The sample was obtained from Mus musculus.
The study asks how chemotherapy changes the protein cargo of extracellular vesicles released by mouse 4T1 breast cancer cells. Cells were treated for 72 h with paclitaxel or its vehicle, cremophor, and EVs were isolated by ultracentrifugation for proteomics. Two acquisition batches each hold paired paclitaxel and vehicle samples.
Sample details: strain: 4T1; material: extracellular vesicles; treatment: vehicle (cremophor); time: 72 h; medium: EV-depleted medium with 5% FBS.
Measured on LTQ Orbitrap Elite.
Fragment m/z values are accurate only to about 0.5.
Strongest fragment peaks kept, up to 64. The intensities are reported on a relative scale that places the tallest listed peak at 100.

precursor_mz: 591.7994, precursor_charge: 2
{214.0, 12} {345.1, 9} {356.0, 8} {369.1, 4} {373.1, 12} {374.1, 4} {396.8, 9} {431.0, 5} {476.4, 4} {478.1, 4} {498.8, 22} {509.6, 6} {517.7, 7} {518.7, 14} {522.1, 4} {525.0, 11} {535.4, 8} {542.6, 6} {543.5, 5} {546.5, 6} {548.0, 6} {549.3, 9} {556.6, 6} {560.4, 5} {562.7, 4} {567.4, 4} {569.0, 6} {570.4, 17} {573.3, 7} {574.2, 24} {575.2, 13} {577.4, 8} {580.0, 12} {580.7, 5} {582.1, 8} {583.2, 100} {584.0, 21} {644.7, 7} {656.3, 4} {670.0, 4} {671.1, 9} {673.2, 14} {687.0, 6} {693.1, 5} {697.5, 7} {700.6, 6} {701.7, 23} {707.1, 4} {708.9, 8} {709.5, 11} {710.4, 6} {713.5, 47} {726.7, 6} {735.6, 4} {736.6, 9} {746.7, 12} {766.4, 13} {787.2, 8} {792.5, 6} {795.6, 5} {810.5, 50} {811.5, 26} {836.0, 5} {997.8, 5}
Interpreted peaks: 549.3 y4 | 709.5 y5 | 810.5 y6 | 498.8 y7++ | 373.1 b2 | 792.5 y6-H2O | 396.8 y6-H2O++ | 345.1 a2 | 583.2 prec-H2O++ | 710.4 y5 isotope | 811.5 y6 isotope
What it could be:
* WWTC(cam)FVKR (almost certain)
Modifications: carbamidomethylation on C4
Molecular formula: C57H79N15O11S
Monoisotopic mass: 1181.5804 Da
Mass error: +3.2 ppm
Species: Mus musculus
Stretches of unproven order: F5-R8